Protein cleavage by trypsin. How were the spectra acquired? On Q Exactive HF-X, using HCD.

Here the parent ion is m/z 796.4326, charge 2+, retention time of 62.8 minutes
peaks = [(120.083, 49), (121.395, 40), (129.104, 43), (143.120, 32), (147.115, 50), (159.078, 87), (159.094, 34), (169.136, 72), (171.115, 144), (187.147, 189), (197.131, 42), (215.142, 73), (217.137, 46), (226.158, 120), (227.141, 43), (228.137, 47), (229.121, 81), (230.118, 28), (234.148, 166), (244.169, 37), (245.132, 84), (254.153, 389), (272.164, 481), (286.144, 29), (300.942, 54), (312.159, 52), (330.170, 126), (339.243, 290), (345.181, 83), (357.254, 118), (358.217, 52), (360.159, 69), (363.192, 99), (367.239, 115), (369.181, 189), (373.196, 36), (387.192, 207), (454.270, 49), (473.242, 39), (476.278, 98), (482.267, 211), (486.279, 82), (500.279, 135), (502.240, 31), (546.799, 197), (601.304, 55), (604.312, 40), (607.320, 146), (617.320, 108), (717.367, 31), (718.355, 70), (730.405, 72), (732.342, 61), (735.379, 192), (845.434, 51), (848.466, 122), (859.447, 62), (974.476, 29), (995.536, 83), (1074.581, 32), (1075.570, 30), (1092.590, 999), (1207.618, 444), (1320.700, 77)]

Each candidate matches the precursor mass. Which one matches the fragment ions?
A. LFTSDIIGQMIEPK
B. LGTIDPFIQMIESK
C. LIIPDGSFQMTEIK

B, which is LGTIDPFIQMIESK.

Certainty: 0.99
Peak assignments: 120.083 is imm. F; 129.104 is y1-H2O; 143.120 is a2; 147.115 is y1; 159.078 is GT internal; 171.115 is b2; 187.147 is TI-CO internal; 197.131 is TI-H2O internal; 215.142 is TI internal; 217.137 is PF-CO internal; 229.121 is ID internal; 234.148 is y2; 244.169 is a3; 245.132 is PF internal; 254.153 is b3-H2O; 272.164 is b3; 312.159 is TID-H2O internal; 330.170 is TID internal; 345.181 is y3-H2O; 358.217 is PFI internal; 360.159 is DPF internal; 363.192 is y3; 367.239 is b4-H2O; 373.196 is IQM internal; 387.192 is GTID internal; 476.278 is y4; 482.267 is b5-H2O; 486.279 is PFIQ internal; 500.279 is b5; 502.240 is QMIE internal; 546.799 is y9++; 604.312 is y10++; 607.320 is y5; 617.320 is PFIQM internal; 717.367 is y6-H2O; 718.355 is y6-NH3; 730.405 is PFIQMI internal; 735.379 is y6; 848.466 is y7; 995.536 is y8; 1074.581 is y9-H2O; 1075.570 is y9-NH3; 1092.590 is y9; 1207.618 is y10; 1320.700 is y11